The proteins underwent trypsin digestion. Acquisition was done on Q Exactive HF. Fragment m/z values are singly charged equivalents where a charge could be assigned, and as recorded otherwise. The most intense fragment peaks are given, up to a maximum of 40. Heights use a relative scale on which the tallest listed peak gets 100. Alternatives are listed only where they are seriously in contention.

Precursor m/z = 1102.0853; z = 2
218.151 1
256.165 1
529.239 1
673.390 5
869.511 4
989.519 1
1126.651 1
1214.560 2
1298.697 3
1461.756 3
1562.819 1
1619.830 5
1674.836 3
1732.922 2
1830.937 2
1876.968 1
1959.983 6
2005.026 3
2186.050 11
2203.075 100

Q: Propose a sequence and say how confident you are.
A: VVGAGSLGTYGDEKPVPTASVAK
How sure: 0.99

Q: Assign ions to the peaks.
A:
218.151 y2
256.165 b3
673.390 y7
869.511 y9
1126.651 y11
1298.697 y13
1461.756 y14
1562.819 y15
1619.830 y16
1732.922 y17
1876.968 y19
2005.026 y21